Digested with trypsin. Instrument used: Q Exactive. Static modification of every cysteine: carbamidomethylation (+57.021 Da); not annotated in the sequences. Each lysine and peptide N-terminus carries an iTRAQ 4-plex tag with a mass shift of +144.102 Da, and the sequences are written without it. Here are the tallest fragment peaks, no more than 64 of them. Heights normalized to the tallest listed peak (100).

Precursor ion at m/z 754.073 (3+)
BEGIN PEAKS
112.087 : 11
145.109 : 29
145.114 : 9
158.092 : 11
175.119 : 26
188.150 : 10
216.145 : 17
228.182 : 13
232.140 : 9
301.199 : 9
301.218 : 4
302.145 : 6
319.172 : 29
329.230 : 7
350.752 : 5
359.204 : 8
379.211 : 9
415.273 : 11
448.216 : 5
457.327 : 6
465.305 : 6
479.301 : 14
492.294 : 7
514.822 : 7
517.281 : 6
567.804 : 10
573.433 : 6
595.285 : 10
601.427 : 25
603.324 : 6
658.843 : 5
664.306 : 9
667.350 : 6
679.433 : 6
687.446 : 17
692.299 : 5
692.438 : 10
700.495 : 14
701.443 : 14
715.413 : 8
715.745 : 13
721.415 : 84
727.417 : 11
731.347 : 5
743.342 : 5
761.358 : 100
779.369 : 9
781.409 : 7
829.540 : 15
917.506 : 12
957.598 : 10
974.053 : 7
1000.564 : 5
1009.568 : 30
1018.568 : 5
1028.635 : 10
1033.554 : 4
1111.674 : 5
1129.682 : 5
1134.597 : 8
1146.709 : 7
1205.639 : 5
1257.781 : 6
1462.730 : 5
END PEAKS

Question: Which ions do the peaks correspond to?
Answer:
- y1, 175.119
- y2, 232.140
- y3, 319.172
- y4, 448.216
- y5, 595.285
- b1, 216.145
- b2, 329.230
- b3, 601.427
- b3(2+), 301.218
- b4, 700.495
- b4(2+), 350.752
- b5, 829.540
- b5(2+), 415.273
- b6, 957.598
- b6(2+), 479.301
- b7, 1028.635
- b7(2+), 514.822
- b8, 1129.682
- b9(2+), 701.443
- y1-NH3, 158.092
- y3-NH3, 302.145
- y6-H3PO4, 664.306
- y7-H3PO4, 761.358
- y8-H3PO4, 1033.554
- y8-H3PO4(2+), 517.281
- y9-H3PO4, 1134.597
- y9-H3PO4(2+), 567.804
- y10-H3PO4, 1205.639
- y10-H3PO4(2+), 603.324
- y11-H3PO4(2+), 667.350
- y12-H3PO4, 1462.730
- y13-H3PO4(2+), 781.409
- y14-H3PO4(2+), 917.506
- y15-H3PO4(2+), 974.053
- b8-H2O, 1111.674
- b9-H2O(2+), 692.438
- a1, 188.150
- a3, 573.433
- p-H3PO4(3+), 721.415
- Imm-R-NH3, 112.087
- cleaved tag, 145.109

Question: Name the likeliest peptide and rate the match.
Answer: AIKVEQATKPS(ph)FESGR
Certainty: confident